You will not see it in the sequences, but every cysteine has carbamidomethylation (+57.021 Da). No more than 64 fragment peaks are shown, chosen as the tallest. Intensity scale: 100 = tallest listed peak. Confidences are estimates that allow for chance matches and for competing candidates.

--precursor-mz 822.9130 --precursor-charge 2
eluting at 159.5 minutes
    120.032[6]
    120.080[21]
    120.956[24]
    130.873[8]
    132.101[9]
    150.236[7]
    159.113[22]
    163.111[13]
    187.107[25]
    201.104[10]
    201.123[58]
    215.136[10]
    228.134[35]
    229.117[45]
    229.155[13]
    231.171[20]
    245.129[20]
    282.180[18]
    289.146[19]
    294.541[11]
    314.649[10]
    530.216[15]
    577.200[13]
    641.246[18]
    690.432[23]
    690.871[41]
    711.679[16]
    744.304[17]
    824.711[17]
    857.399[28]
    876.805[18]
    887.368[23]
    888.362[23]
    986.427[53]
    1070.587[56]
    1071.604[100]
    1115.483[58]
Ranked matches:
#1 DIVDEDGLEEVLSVL 0.99
Elemental formula: C71H117N15O29 | Mass error: -1.7 ppm | Explained intensity: 31% | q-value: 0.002 | Precursor neutral mass: 1643.811 Da
Matched peaks: y1 (132.101), y2 (231.171), b2 (229.117), b7 (744.304), b8 (857.399), b9 (986.427), b10 (1115.483), a2 (201.123)

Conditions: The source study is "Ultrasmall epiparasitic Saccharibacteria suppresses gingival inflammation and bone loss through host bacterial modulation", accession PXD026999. Taxonomy: Schaalia odontolytica. Cells grown 24 h in BHI; SDS boiling, freeze-thaw and washes to purify cell walls; mutanolysin release of cell wall proteins; FASP trypsin digestion; C18 cleanup; nanoLC-MS/MS on Orbitrap Fusion. Experimental condition: material: cell wall; medium: brain heart infusion (BHI) broth; time: 24 h growth; extract: mutanolysin-released cell wall proteins. Digest: trypsin. These spectra were measured on Orbitrap Fusion.